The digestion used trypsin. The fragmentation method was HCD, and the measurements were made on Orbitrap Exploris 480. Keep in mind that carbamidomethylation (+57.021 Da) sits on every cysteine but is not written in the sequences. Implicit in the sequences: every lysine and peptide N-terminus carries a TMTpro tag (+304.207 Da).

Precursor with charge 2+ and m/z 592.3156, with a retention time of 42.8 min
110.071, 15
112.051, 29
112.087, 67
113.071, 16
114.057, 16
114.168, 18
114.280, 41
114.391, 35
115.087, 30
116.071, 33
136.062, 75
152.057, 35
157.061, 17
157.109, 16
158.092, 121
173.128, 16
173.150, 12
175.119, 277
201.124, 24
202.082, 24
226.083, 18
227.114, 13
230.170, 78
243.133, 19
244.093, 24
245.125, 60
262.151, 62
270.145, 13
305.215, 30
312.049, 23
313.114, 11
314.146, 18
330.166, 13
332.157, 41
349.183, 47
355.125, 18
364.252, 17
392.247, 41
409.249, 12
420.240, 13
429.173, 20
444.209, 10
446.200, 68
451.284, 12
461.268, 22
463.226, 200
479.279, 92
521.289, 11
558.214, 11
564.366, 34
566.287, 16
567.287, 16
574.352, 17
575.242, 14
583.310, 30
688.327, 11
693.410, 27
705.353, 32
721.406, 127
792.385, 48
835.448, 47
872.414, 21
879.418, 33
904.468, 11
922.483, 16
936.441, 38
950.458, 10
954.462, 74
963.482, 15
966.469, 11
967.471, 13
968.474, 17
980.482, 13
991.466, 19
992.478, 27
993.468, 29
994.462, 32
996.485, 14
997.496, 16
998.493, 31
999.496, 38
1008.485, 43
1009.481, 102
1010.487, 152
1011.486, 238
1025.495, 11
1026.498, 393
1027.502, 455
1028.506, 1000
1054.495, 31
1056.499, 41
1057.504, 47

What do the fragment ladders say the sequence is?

Given a precursor m/z of 592.3156 and a charge of 2+, the neutral mass equals 1182.617 Da.

Take water plus a proton (19.018) as the start and read the y series from the C-terminus:
y1 175.119: +156.101 = R
y2 262.151: +87.032 = S
y3 349.183: +87.032 = S
y4 463.226: +114.043 = N
y6 705.353: +242.127 = possibly E + L/I
y7 792.385: +87.032 = S
The last y ion falls 391.24 short of MH+, which corresponds to S with the terminal +304.21

In the b series, reading runs from the N-terminus and begins at a proton (1.007):
b1 392.247: +391.240 = S with the terminal +304.21
b2 479.279: +87.032 = S
b4 721.406: +242.127 = possibly E + L/I
b5 835.448: +114.042 = N
b6 922.483: +87.035 = S
Step from the last b ion to MH+ less water: 243.13 = possibly R + S

These singly charged ions give only part of the sequence: SS[242.127]NSSR.

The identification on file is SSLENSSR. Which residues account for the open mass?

242.127 = LE (calculated 242.127)
The peptide's calculated mass is 1182.617 Da.

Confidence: secure
Fragment annotation: 112.087 imm. R-NH3, 157.109 y1-H2O, 158.092 y1-NH3, 175.119 y1, 245.125 y2-NH3, 262.151 y2, 305.215 whole tag, 330.166 int SLE, 332.157 y3-NH3, 349.183 y3, 364.252 a1, 392.247 b1, 444.209 int SLEN, 446.200 y4-NH3, 451.284 a2, 461.268 b2-H2O, 463.226 y4, 479.279 b2, 564.366 a3, 574.352 b3-H2O, 575.242 y5-NH3, 583.310 precursor-H2O++, 688.327 y6-NH3, 693.410 a4, 705.353 y6, 721.406 b4, 792.385 y7, 835.448 b5, 904.468 b6-H2O, 922.483 b6, 992.478 b7-NH3